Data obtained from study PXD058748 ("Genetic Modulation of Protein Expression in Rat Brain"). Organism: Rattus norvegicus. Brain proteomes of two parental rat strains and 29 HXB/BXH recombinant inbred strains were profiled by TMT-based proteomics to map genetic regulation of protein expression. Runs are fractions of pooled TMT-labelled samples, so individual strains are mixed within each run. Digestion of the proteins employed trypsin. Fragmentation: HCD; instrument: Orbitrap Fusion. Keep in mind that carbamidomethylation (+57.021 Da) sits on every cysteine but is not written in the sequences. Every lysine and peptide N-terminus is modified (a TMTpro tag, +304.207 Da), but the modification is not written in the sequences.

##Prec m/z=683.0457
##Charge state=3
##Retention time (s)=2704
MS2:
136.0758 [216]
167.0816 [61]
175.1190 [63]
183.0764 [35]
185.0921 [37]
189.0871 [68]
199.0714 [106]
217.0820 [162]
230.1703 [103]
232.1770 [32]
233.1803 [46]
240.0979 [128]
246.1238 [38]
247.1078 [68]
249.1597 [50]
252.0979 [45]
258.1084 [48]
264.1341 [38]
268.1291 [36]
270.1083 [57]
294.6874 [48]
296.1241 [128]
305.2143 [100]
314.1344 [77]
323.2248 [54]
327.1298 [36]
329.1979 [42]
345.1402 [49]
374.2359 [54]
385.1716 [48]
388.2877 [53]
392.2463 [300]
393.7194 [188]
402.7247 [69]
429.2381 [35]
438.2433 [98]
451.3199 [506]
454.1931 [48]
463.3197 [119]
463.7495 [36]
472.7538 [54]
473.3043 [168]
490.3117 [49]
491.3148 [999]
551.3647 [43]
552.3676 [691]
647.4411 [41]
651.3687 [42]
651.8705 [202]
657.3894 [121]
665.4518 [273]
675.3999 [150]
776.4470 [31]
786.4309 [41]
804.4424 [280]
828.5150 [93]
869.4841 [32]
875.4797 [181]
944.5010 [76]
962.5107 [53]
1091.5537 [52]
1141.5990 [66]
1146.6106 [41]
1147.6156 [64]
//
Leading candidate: SVPSEASEQYLTK, probability 99%
Modified residues: only the fixed ones; Calculated monoisotopic mass: 2046.1130 Da; Precursor mass error: +1.1 ppm; Intensity explained: 74%; Cleavages seen: 11 of 12; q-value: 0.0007; Neutral mass: 2046.115 Da; Order taken from the database: P3-S4
Fragment ions:
136.08 → imm. Y
167.08 → int(PS-H2O)
185.09 → int(PS)
189.09 → int(SE-CO)
199.07 → int(SE-H2O)
217.08 → int(SE)
240.10 → int(EQ-H2O)
258.11 → int(EQ)
296.12 → int(PSE-H2O)
305.21 → whole tag
314.13 → int(PSE)
327.13 → int(SEQ-H2O)
345.14 → int(SEQ)
385.17 → int(PSEA)
392.25 → b1+
451.32 → y1+
463.32 → a2+
473.30 → b2-H2O+
491.31 → b2+
552.37 → y2+
647.44 → y3-H2O+
657.39 → b4-H2O+
665.45 → y3+
675.40 → b4+
776.45 → a5+
786.43 → b5-H2O+
804.44 → b5+
828.52 → y4+
875.48 → b6+
944.50 → b7-H2O+
962.51 → b7+
1091.55 → b8+